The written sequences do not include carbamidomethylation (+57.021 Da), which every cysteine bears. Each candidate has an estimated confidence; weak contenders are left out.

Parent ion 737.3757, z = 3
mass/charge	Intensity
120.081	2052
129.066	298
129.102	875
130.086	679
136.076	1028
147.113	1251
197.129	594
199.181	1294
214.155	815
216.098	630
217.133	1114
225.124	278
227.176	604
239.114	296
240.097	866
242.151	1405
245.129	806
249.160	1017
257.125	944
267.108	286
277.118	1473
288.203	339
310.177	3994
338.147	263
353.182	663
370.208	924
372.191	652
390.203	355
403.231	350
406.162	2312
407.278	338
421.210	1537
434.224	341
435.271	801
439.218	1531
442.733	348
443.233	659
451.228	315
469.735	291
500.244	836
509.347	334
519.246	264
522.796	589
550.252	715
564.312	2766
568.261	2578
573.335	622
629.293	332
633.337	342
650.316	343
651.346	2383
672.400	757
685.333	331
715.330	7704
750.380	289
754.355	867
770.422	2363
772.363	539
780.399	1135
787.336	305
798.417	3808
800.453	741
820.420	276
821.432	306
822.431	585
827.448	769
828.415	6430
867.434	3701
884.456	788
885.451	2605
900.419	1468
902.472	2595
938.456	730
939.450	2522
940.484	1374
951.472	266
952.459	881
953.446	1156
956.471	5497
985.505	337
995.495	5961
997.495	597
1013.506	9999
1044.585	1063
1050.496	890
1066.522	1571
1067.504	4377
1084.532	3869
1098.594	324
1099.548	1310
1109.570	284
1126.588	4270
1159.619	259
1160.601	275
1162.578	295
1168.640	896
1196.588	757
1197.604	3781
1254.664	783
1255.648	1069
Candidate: ILAHESFSQLQQIFEEYK
Estimated probability: 99%
Modifications: none
Theoretical neutral mass: 2209.1055 Da
Precursor error: -0.1 ppm
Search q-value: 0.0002
Protein match: Annexin (LOC113501989, A0A7E5WFF1)
Location: 201-218
Protein's organism: Trichoplusia ni
Fragment annotation: {"1013.51": "b9", "715.33": "y5", "828.42": "y6", "995.50": "b9-H2O", "956.47": "y7", "1067.50": "y8-NH3", "1126.59": "b10", "310.18": "y2", "1084.53": "y8", "798.42": "b7", "1197.60": "y9", "867.43": "b8-H2O", "564.31": "b5", "885.45": "b8", "568.26": "y4", "939.45": "y7-NH3", "651.35": "b6", "770.42": "a7", "406.16": "internal-FEE", "120.08": "imm. F", "1066.52": "y8-H2O", "421.21": "y3-H2O", "439.22": "y3", "277.12": "internal-FE", "242.15": "internal-QL", "199.18": "a2", "147.11": "y1", "780.40": "y12 2+", "136.08": "imm. Y", "257.13": "internal-QQ", "370.21": "internal-QLQ", "129.10": "y1-H2O", "214.16": "internal-QL-CO", "435.27": "b4", "938.46": "y7-H2O", "550.25": "y4-H2O", "130.09": "y1-NH3", "443.23": "b8 2+", "372.19": "internal-IFE-H2O", "216.10": "internal-SQ", "227.18": "b2", "390.20": "internal-IFE", "633.34": "b6-H2O", "434.22": "b8-H2O 2+", "407.28": "a4", "985.51": "a9", "1098.59": "a10", "451.23": "internal-LAHE", "239.11": "internal-HE-CO", "469.74": "y7-H2O 2+", "267.11": "internal-HE", "1109.57": "b10-NH3", "519.25": "internal-IFEE", "338.15": "internal-AHE"}

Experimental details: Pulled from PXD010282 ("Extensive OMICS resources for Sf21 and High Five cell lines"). Species listed for the study: Spodoptera frugiperda and Trichoplusia ni. The sample: strain: High Five; material: cells; extract: tryptic peptides, high pH reversed-phase prefractionated; method: MaxQuant Andromeda peak list, HCD FTMS. Proteolysis: trypsin. Fragments with a clear isotope pattern were recalculated as singly charged ions.